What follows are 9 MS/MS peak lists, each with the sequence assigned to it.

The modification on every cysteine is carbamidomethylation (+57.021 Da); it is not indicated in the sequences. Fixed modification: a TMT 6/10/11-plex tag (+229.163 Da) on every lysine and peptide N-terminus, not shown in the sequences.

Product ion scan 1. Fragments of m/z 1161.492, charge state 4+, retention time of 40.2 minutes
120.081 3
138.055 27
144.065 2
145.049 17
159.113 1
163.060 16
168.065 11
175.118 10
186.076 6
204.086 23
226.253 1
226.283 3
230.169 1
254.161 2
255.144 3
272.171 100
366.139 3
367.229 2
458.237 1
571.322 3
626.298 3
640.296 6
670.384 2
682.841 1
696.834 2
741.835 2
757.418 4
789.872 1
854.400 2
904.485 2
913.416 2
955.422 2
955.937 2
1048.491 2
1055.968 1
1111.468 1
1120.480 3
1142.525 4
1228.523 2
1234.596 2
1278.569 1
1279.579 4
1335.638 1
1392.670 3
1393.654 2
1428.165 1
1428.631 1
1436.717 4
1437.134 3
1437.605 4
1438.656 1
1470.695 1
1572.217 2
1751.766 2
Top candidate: HNN[+1702.5813]DTQHIWESDSNEFSVIADPR
Probability correct: 0.90
Measured neutral mass: 4641.939 Da
Identified fragments:
imm. F: 120.081
ox HexNAc fragment: 138.055
ox HexNAc fragment: 144.065
ox HexNAc-2H2O: 168.065
y1: 175.118
ox HexNAc-H2O: 186.076
ox HexNAc: 204.086
cleaved tag: 230.169
y2-H2O: 254.161
y2-NH3: 255.144
y2: 272.171
ox HexHexNAc: 366.139
b1: 367.229
y4: 458.237
y5: 571.322
y6: 670.384
y7: 757.418
y8: 904.485
Y1^3+: 1048.491
y11: 1234.596
y22-H2O^2+: 1278.569
Y0^2+: 1470.695
Y1^2+: 1572.217
y15: 1751.766

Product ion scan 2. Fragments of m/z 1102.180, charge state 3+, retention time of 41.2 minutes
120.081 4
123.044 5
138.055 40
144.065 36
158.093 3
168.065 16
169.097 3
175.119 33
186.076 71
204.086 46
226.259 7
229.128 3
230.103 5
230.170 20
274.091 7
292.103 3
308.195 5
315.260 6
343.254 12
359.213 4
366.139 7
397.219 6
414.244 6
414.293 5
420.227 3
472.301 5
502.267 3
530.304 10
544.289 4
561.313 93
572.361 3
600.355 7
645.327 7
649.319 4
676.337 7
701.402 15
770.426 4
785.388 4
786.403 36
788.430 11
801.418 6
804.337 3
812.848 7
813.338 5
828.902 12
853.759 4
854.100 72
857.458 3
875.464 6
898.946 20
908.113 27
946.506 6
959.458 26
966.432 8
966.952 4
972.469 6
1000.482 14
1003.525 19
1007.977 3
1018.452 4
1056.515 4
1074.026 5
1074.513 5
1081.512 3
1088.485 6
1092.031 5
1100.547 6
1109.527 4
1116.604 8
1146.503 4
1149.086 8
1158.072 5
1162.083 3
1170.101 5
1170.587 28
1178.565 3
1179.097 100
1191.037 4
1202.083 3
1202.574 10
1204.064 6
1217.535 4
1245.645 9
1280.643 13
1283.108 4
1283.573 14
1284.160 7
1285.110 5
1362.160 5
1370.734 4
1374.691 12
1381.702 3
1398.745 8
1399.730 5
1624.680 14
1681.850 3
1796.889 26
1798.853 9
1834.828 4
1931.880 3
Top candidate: LAGTESPVREEPGEDFPAAR with O-linked sugar of composition HexNAc1Hex1NeuAc2 (+947.323 Da); the site is not settled
Probability correct: 0.90
Measured neutral mass: 3303.518 Da
Identified fragments:
imm. F: 120.081
ox HexNAc fragment: 138.055
ox HexNAc fragment: 144.065
y1-NH3: 158.093
ox HexNAc-2H2O: 168.065
int(PA): 169.097
y1: 175.119
ox HexNAc-H2O: 186.076
ox HexNAc: 204.086
y2-NH3: 229.128
cleaved tag: 230.170
ox NeuAc-H2O: 274.091
ox NeuAc: 292.103
a1: 315.260
b1: 343.254
ox HexHexNAc: 366.139
y4-NH3: 397.219
y4: 414.244
b2: 414.293
y5-NH3: 544.289
y5: 561.313
b4: 572.361
y6: 676.337
b5: 701.402
b6-H2O: 770.426
y14^2+: 785.388
Y0^3+: 786.403
b6: 788.430
y15^2+: 828.902
Y1^3+: 854.100
b15^2+: 898.946
y9: 959.458
b16^2+: 972.469
y19^2+: 1007.977
b18^2+: 1056.515
y10: 1088.485
b19^2+: 1092.031
Y0^2+: 1179.097
y11: 1217.535
Y1^2+: 1280.643
b11-NH3: 1381.702
b11: 1398.745
b14: 1681.850
b15: 1796.889

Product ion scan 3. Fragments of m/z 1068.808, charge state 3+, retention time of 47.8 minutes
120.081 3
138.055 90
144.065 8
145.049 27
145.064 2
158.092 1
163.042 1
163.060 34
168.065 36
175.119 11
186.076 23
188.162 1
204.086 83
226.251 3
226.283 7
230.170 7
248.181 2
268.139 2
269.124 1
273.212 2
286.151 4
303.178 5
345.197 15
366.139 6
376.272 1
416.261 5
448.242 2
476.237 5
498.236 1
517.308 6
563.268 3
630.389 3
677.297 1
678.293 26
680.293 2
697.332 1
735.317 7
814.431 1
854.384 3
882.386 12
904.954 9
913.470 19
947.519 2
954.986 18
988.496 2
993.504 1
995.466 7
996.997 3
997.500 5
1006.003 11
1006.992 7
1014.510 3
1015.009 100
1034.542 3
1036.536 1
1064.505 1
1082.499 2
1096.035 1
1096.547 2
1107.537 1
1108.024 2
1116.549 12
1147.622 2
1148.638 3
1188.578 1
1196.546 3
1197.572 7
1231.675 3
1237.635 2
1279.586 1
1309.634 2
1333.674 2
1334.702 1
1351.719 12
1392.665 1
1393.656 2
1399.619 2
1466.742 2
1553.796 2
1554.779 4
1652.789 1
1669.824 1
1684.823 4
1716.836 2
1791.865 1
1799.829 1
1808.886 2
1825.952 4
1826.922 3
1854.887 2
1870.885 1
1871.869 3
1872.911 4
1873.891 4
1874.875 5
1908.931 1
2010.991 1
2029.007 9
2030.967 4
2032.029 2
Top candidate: DMSDGFISN[+1378.4757]LTIQR
Probability correct: 0.90
Measured neutral mass: 3203.402 Da
Identified fragments:
imm. F: 120.081
ox HexNAc fragment: 138.055
ox HexNAc fragment: 144.065
y1-NH3: 158.092
ox HexNAc-2H2O: 168.065
y1: 175.119
ox HexNAc-H2O: 186.076
ox HexNAc: 204.086
cleaved tag: 230.170
y2-NH3: 286.151
y2: 303.178
b1: 345.197
ox HexHexNAc: 366.139
y3: 416.261
a2: 448.242
b2: 476.237
y4: 517.308
b3: 563.268
y5: 630.389
b4: 678.293
b5: 735.317
y7-NH3: 814.431
a6: 854.384
b6: 882.386
Y0^2+: 913.470
b7: 995.466
Y1^2+: 1015.009
b8: 1082.499
Y2^2+: 1116.549
y10: 1148.638
b9: 1196.546
Y3^2+: 1197.572
b10: 1309.634
y12-NH3: 1333.674
b11-H2O: 1392.665
b11-NH3: 1393.656
Y1: 2029.007

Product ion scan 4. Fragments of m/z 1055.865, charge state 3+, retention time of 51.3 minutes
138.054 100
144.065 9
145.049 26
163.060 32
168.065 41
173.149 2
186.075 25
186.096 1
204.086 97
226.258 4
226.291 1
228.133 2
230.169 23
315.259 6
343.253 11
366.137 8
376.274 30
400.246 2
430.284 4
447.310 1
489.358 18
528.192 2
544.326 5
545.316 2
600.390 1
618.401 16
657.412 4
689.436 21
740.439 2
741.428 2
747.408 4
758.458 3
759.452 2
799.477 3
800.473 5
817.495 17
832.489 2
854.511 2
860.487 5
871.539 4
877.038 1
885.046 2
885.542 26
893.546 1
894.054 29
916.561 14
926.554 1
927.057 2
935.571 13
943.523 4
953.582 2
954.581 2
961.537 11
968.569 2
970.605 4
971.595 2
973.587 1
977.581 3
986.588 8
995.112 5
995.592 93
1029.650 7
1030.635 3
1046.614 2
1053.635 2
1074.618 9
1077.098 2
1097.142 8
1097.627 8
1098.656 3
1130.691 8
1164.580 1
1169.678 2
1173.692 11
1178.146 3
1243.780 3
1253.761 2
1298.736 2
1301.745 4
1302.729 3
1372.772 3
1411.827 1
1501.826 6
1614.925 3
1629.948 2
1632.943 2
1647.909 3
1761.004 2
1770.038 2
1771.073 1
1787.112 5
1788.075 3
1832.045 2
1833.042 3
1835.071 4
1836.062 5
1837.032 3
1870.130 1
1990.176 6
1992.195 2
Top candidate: ISN[+1378.4757]LTIVQAEIK
Probability correct: 0.90
Measured neutral mass: 3164.573 Da
Identified fragments:
ox HexNAc fragment: 138.054
ox HexNAc fragment: 144.065
ox HexNAc-2H2O: 168.065
ox HexNAc-H2O: 186.075
ox HexNAc: 204.086
int(NL): 228.133
cleaved tag: 230.169
a1: 315.259
b1: 343.253
ox HexHexNAc: 366.137
y1: 376.274
y5-H2O^2+: 400.246
b2: 430.284
y2: 489.358
ox Hex2HexNAc: 528.192
b3: 544.326
y3-H2O: 600.390
y3: 618.401
b4: 657.412
y4: 689.436
b5-H2O: 740.439
b5-NH3: 741.428
b5: 758.458
y5-H2O: 799.477
y5-NH3: 800.473
y5: 817.495
b6-NH3: 854.511
b6: 871.539
Y0^2+: 894.054
y6: 916.561
b7-NH3: 953.582
b7-NH3 iso1: 954.581
b7: 970.605
Y1^2+: 995.592
y7: 1029.650
Y2^2+: 1097.142
b8: 1098.656
y8: 1130.691
Y3^2+: 1178.146
y9: 1243.780
b10: 1298.736
b11: 1411.827
Y0: 1787.112
Y1: 1990.176

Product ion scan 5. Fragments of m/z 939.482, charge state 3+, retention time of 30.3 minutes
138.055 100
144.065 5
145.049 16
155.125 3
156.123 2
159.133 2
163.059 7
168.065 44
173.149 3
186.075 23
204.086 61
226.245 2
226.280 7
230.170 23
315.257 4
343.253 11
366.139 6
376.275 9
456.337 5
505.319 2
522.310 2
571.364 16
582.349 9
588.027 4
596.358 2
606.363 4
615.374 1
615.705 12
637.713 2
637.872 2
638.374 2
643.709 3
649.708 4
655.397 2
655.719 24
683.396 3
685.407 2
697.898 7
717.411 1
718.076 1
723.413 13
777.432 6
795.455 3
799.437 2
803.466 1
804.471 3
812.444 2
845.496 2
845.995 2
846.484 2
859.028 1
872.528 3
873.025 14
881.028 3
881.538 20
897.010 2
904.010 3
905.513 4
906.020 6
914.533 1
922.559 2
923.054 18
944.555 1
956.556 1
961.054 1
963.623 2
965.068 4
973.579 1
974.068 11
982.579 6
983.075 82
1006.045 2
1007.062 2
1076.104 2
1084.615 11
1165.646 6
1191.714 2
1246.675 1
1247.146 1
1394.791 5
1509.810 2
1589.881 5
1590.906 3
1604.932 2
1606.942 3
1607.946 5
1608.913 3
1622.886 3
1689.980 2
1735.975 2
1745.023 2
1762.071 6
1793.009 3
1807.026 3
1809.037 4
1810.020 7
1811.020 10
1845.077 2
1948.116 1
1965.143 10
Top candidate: LIDNN[+1054.3700]KTEK
Probability correct: 0.90
Measured neutral mass: 2815.424 Da
Identified fragments:
ox HexNAc fragment: 138.055
ox HexNAc fragment: 144.065
ox HexNAc-2H2O: 168.065
ox HexNAc-H2O: 186.075
ox HexNAc: 204.086
cleaved tag: 230.170
a1: 315.257
b1: 343.253
ox HexHexNAc: 366.139
y1: 376.275
b2: 456.337
y2: 505.319
b3: 571.364
Y0^3+: 588.027
y6^2+: 596.358
y3: 606.363
Y1^3+: 655.719
b4: 685.407
Y2^3+: 723.413
Y3^3+: 777.432
Y0^2+: 881.538
y4: 963.623
Y1^2+: 983.075
Y2^2+: 1084.615
Y3^2+: 1165.646
y6: 1191.714
Y4^2+: 1246.675
Y0: 1762.071
Y1: 1965.143

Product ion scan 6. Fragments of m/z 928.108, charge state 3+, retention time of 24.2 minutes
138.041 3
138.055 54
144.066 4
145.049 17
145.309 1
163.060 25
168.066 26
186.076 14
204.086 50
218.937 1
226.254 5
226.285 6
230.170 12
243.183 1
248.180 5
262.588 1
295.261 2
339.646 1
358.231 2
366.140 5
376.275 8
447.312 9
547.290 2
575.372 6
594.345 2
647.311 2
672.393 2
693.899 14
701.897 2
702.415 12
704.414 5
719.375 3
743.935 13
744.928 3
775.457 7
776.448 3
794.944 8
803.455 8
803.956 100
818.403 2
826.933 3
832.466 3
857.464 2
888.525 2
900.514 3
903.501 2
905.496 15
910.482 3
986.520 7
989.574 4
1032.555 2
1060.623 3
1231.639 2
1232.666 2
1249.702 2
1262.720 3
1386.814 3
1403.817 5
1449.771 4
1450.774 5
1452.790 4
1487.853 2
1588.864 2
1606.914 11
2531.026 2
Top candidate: N[+1378.4757]ATLAEQAK
Probability correct: 0.90
Measured neutral mass: 2781.302 Da
Identified fragments:
ox HexNAc fragment: 138.055
ox HexNAc fragment: 144.066
ox HexNAc-2H2O: 168.066
ox HexNAc-H2O: 186.076
ox HexNAc: 204.086
cleaved tag: 230.170
ox HexHexNAc: 366.140
y1: 376.275
y2: 447.312
y3: 575.372
Y0^2+: 702.415
y4: 704.414
y5: 775.457
Y1^2+: 803.956
y6: 888.525
Y2^2+: 905.496
Y3^2+: 986.520
y7: 989.574
y8: 1060.623
Y0: 1403.817
Y1: 1606.914

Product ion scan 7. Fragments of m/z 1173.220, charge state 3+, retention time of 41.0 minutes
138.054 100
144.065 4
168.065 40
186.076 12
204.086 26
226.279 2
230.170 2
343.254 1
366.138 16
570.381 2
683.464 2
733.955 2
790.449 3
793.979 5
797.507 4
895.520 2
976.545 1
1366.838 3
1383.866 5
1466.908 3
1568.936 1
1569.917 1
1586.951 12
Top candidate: LLNINPNK carrying about 2134 Da of N-glycan of unsettled composition
Probability correct: 0.90
Measured neutral mass: 3516.638 Da
Identified fragments:
ox HexNAc fragment: 138.054
ox HexNAc fragment: 144.065
ox HexNAc-2H2O: 168.065
ox HexNAc-H2O: 186.076
ox HexNAc: 204.086
cleaved tag: 230.170
b1: 343.254
ox HexHexNAc: 366.138
b3: 570.381
b4: 683.464
Y1^2+: 793.979
b5: 797.507
Y2^2+: 895.520
Y3^2+: 976.545
Y0: 1383.866
Y1: 1586.951

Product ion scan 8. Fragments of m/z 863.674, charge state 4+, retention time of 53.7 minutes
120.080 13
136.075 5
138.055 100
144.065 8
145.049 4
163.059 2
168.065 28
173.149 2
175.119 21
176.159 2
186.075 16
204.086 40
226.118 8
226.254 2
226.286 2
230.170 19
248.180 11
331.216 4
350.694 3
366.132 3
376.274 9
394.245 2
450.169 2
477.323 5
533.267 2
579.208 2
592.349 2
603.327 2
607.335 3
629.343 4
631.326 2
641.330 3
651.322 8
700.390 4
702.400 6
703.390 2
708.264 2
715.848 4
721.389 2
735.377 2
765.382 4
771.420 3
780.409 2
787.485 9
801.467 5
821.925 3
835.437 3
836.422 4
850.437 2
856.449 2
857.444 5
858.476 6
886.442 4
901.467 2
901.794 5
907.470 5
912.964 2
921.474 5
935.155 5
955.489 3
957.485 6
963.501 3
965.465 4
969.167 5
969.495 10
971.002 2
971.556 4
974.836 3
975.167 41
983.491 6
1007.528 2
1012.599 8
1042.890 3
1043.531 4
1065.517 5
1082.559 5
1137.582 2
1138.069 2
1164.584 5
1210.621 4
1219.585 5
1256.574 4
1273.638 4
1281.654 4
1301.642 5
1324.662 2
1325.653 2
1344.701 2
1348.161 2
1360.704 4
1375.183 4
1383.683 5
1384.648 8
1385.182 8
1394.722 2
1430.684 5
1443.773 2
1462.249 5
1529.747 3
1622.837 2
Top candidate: TN[+730.2644]STFVQALVEHVKEECDR via the M+1 peak
Probability correct: 0.90
Measured neutral mass: 3450.667 Da (M+1 peak)
Identified fragments:
imm. F: 120.080
ox HexNAc fragment: 138.055
ox HexNAc fragment: 144.065
ox HexNAc-2H2O: 168.065
y1: 175.119
ox HexNAc-H2O: 186.075
ox HexNAc: 204.086
cleaved tag: 230.170
b1: 331.216
y3: 450.169
y6^2+: 533.267
y4: 579.208
y8^2+: 651.322
y5: 708.264
y9^2+: 715.848
y10^2+: 765.382
b5: 780.409
y11^2+: 821.925
y12^2+: 857.444
Y0^3+: 907.470
y13-NH3^2+: 912.964
y13^2+: 921.474
y14^2+: 971.002
Y1^3+: 975.167
b7: 1007.528
y6: 1065.517
y7: 1164.584
b18^2+: 1273.638
y8: 1301.642
Y0^2+: 1360.704
y9: 1430.684
Y1^2+: 1462.249
y10: 1529.747

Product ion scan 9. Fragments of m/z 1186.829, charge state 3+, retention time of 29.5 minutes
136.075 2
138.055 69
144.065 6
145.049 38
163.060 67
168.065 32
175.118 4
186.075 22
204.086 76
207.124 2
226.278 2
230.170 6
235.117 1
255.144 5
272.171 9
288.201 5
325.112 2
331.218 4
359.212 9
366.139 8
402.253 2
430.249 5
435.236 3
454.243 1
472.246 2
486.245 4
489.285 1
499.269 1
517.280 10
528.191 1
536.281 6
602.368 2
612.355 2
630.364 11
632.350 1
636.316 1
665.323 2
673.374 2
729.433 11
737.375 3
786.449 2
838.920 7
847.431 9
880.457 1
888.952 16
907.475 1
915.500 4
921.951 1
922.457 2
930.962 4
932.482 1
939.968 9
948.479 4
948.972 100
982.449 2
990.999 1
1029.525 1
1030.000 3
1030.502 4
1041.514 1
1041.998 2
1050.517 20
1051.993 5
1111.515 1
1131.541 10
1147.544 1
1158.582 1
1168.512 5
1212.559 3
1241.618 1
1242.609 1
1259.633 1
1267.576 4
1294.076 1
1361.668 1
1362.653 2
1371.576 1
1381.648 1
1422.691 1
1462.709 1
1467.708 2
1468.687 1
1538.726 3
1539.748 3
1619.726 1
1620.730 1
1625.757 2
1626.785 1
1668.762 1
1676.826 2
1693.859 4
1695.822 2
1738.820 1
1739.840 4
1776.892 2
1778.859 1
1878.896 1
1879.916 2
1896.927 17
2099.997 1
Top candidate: EASIVGEN[+1864.6342]ETYPR
Probability correct: 0.90
Measured neutral mass: 3557.465 Da
Identified fragments:
imm. Y: 136.075
ox HexNAc fragment: 138.055
ox HexNAc fragment: 144.065
ox HexNAc-2H2O: 168.065
y1: 175.118
ox HexNAc-H2O: 186.075
ox HexNAc: 204.086
cleaved tag: 230.170
y2-NH3: 255.144
y2: 272.171
a1: 331.218
b1: 359.212
ox HexHexNAc: 366.139
a2: 402.253
b2: 430.249
y3: 435.236
a3: 489.285
b3-H2O: 499.269
b3: 517.280
ox Hex2HexNAc: 528.191
y4: 536.281
a4: 602.368
b4-H2O: 612.355
b4: 630.364
y5: 665.323
b5: 729.433
b6: 786.449
Y0^2+: 847.431
b7: 915.500
Y1^2+: 948.972
Y2^2+: 1050.517
Y3^2+: 1131.541
b9: 1158.582
Y4^2+: 1212.559
b10-H2O: 1241.618
b10-NH3: 1242.609
b10: 1259.633
b11: 1422.691
Y0: 1693.859
Y1: 1896.927
Y2: 2099.997

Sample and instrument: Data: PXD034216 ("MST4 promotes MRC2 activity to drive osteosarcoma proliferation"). The sample was taken from Homo sapiens. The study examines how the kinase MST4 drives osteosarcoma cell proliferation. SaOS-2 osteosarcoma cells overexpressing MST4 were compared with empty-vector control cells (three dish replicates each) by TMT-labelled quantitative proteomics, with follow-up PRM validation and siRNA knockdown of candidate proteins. Peptides were produced with trypsin as the protease. Tandem mass spectra were obtained on Orbitrap Fusion by means of HCD fragmentation.